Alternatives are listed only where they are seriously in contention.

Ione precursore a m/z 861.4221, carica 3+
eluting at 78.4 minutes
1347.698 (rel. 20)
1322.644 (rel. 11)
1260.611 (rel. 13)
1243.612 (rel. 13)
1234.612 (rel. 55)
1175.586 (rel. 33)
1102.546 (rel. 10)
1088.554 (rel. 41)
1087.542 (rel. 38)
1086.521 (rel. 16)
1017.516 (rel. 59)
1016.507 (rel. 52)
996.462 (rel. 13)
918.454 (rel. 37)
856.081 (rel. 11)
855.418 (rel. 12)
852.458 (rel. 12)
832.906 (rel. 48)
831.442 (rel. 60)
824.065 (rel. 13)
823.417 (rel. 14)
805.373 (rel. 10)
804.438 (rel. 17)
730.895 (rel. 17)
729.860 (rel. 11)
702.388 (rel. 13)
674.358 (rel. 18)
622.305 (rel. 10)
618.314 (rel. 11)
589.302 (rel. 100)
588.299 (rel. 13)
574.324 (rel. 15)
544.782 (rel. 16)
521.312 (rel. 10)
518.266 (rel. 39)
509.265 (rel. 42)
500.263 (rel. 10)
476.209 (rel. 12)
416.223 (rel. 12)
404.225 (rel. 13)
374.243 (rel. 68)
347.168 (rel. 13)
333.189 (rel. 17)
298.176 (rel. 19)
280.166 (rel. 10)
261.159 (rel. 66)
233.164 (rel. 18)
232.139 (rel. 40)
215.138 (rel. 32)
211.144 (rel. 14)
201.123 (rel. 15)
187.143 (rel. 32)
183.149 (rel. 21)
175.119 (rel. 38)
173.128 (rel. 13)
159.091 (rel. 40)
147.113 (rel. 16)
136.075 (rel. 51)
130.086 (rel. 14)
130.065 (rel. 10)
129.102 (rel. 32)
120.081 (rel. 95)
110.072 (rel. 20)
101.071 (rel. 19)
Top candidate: LPSLYQTDPSGTFSAWK(+114.04)ANATGR
Confidence: confident, 99%
Lower-ranked matches: none
Theoretical neutral mass: 2581.2561 Da
Intensity explained: 60%
Observed mass: 2581.244 Da
Residues whose order the peaks leave open: L1-P2, T7-D8, P9-S10, G11-T12
Peak assignments:
1347.698 (rel. 20) = unassigned
1322.644 (rel. 11) = y11
1260.611 (rel. 13) = b12
1243.612 (rel. 13) = unassigned
1234.612 (rel. 55) = unassigned
1175.586 (rel. 33) = y10
1102.546 (rel. 10) = b10
1088.554 (rel. 41) = y9
1087.542 (rel. 38) = unassigned
1086.521 (rel. 16) = y19^2+
1017.516 (rel. 59) = y8
1016.507 (rel. 52) = unassigned
996.462 (rel. 13) = y18-NH3^2+
918.454 (rel. 37) = b8
856.081 (rel. 11) = unassigned
855.418 (rel. 12) = p-H2O^3+
852.458 (rel. 12) = unassigned
832.906 (rel. 48) = y15^2+
831.442 (rel. 60) = y7
824.065 (rel. 13) = unassigned
823.417 (rel. 14) = unassigned
805.373 (rel. 10) = unassigned
804.438 (rel. 17) = unassigned
730.895 (rel. 17) = unassigned
729.860 (rel. 11) = unassigned
702.388 (rel. 13) = b6
674.358 (rel. 18) = unassigned
622.305 (rel. 10) = unassigned
618.314 (rel. 11) = unassigned
589.302 (rel. 100) = y6
588.299 (rel. 13) = y10^2+
574.324 (rel. 15) = b5
544.782 (rel. 16) = y9^2+
521.312 (rel. 10) = unassigned
518.266 (rel. 39) = y5
509.265 (rel. 42) = y8^2+
500.263 (rel. 10) = y5-H2O
476.209 (rel. 12) = unassigned
416.223 (rel. 12) = y7^2+
404.225 (rel. 13) = y4
374.243 (rel. 68) = unassigned
347.168 (rel. 13) = unassigned
333.189 (rel. 17) = y3
298.176 (rel. 19) = b3
280.166 (rel. 10) = b3-H2O
261.159 (rel. 66) = unassigned
233.164 (rel. 18) = unassigned
232.139 (rel. 40) = y2
215.138 (rel. 32) = unassigned
211.144 (rel. 14) = b2
201.123 (rel. 15) = int SL
187.143 (rel. 32) = unassigned
183.149 (rel. 21) = a2
175.119 (rel. 38) = y1
173.128 (rel. 13) = int SL-CO
159.091 (rel. 40) = immonium W
147.113 (rel. 16) = unassigned
136.075 (rel. 51) = immonium Y
130.086 (rel. 14) = unassigned
130.065 (rel. 10) = unassigned
129.102 (rel. 32) = unassigned
120.081 (rel. 95) = immonium F
110.072 (rel. 20) = unassigned
101.071 (rel. 19) = immonium Q

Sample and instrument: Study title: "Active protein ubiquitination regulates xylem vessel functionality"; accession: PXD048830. Source organism: Arabidopsis thaliana. Urea lysis, filter-aided trypsin digestion, K-ε-GG immunoaffinity enrichment of ubiquitinated peptides, label-free; EASY-nLC 1200 C18 115 min gradient, Q Exactive Plus, data-dependent TOP15. The sample: material: seedling; treatment: dexamethasone (DEX); dose: 10 uM; time: 6 h; medium: Murashige and Skoog medium; extract: ubiquitin remnant (K-ε-GG) peptide immunoprecipitation. Digestion protease: trypsin. The mass spectrometer used was Q Exactive Plus, with HCD as the fragmentation method.